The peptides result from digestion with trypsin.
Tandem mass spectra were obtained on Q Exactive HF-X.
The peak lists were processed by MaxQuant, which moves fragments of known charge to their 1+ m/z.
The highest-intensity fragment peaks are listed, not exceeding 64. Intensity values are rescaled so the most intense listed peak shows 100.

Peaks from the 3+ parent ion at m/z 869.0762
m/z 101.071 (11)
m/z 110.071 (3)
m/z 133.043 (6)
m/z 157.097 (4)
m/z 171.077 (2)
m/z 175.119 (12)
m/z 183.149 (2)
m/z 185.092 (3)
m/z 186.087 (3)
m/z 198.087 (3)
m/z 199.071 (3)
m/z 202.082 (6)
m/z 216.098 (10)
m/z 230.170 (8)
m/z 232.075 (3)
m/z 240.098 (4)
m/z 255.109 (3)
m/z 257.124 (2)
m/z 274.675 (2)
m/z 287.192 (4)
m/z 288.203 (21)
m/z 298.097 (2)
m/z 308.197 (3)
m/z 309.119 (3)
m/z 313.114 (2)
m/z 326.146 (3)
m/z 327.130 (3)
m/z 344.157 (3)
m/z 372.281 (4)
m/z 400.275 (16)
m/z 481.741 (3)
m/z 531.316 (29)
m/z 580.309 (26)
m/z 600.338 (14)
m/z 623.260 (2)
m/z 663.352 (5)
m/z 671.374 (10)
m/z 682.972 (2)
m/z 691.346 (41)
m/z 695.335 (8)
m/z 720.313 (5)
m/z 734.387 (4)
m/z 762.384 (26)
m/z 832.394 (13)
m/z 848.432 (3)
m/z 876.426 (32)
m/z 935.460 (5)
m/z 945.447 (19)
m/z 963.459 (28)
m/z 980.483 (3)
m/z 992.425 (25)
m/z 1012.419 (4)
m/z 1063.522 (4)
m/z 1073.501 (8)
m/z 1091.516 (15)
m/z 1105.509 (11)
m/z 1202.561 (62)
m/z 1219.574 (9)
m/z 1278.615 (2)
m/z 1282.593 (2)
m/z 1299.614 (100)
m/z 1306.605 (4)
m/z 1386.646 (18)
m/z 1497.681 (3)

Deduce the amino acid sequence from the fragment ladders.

Converting the precursor at m/z 869.0762 (3+) to neutral mass gives 2604.207 Da.

y series, C-terminal residue first, counted from water plus a proton (19.018):
y1 175.119: +156.101 = R
y2 288.203: +113.084 = L/I
y4 580.309: +292.106 = maybe E + Y; order not shown
y5 695.335: +115.026 = D
y6 832.394: +137.059 = H
y7 992.425: +160.031 = C(+57.02)
y8 1105.509: +113.084 = L/I
y9 1202.561: +97.052 = P
y10 1299.614: +97.053 = P
y11 1386.646: +87.032 = S
Taking the last y ion from MH+ leaves 1218.57 = a stretch of undetermined residues

b ions: N-terminus first, starting mass one proton (1.007):
b1 287.192: +286.185 = G with the terminal +229.16
b2 400.275: +113.083 = L/I
b3 531.316: +131.041 = M
b4 691.346: +160.030 = C(+57.02)
b5 762.384: +71.038 = A
b6 876.426: +114.042 = N
b7 963.459: +87.033 = S
b8 1091.516: +128.057 = Q
b9 1219.574: +128.058 = Q
b10 1306.605: +87.031 = S

What the steps support is (+229.16)-GLMC(+57.02)ANSQQSPPLC(+57.02)HD<gap 292.106>LR; they leave the rest open. I and L are not distinguished.

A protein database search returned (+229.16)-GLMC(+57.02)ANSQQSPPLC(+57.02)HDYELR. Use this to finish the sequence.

292.106 Da is YE, whose residues add up to 292.106.
Peptide mass: 2604.209 Da (calculated).

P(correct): 0.99
Peak assignments:
y1 175.119
y2 288.203
y4 580.309
y5 695.335
y6 832.394
y7 992.425
y8 1105.509
y9 1202.561
y10 1299.614
y11 1386.646
b1 287.192
b2 400.275
b3 531.316
b4 691.346
b5 762.384
b6 876.426
b7 963.459
b8 1091.516
b9 1219.574
b10 1306.605
y10-17 1282.593
y12-17 1497.681
b7-18 945.447
b8-18 1073.501
a2 372.281
a4 663.352
a5 734.387
a6 848.432
a7 935.460
a8 1063.522
a10 1278.615
SP-28 internal 157.097
SP internal 185.092
AN internal 186.087
SQ-18 internal 198.087
NS internal 202.082
SQ internal 216.098
C(+57.02)A internal 232.075
QQ internal 257.124
C(+57.02)H internal 298.097
PPL internal 308.197
SQQ-18 internal 326.146
SQQ internal 344.157
PLC(+57.02)HD internal 623.260
PPLC(+57.02)HD internal 720.313
imm. Q 101.071
imm. H 110.071
imm. C(cam) 133.043
tag ion 230.170